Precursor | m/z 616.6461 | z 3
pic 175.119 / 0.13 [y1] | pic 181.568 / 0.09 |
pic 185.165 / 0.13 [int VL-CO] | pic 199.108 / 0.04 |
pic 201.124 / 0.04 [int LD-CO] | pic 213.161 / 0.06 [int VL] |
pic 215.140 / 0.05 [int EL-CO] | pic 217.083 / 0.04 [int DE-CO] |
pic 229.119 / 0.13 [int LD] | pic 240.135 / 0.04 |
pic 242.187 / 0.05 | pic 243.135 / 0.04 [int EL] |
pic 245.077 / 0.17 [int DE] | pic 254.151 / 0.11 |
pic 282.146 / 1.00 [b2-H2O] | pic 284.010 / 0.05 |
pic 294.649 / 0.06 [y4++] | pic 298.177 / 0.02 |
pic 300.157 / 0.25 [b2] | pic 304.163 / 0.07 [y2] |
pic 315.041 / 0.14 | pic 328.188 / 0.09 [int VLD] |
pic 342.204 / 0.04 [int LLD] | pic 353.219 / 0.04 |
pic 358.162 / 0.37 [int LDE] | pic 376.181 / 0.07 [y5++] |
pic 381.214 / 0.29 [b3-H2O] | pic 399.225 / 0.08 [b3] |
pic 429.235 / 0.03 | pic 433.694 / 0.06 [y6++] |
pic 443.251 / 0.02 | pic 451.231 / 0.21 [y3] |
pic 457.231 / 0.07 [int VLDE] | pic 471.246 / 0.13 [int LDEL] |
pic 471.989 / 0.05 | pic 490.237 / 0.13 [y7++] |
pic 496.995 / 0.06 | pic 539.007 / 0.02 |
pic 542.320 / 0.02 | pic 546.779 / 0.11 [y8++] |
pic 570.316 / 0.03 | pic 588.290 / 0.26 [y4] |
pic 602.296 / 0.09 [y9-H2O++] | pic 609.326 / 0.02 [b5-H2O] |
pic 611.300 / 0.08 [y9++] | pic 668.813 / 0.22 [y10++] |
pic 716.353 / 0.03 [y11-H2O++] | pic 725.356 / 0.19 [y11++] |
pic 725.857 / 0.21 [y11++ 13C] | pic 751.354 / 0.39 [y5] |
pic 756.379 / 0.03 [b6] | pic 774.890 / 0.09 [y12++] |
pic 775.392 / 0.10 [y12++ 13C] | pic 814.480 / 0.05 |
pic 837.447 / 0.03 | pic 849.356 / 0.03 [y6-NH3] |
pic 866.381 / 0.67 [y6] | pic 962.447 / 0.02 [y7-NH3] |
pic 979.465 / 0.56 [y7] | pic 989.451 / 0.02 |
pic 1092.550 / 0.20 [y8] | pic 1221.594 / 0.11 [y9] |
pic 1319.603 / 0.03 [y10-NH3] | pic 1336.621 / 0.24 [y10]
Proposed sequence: EK[+42.0106]VLDELLDYHFER
Certainty: very high
Lower-ranked matches: nothing close
Cleavages seen: 12 of 13; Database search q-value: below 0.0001; From protein: Squalene epoxidase ERG1 (ERG1, P32476); Location: 371-384; Precursor neutral mass: 1846.916 Da; Stretches of unproven order: E1-K2

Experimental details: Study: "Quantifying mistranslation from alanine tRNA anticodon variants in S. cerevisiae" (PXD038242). The sample material stems from Saccharomyces cerevisiae. Sample conditions: material: cells; medium: medium lacking leucine and uracil. Proteins were digested with trypsin. Instrument = Orbitrap Eclipse; fragmentation = HCD.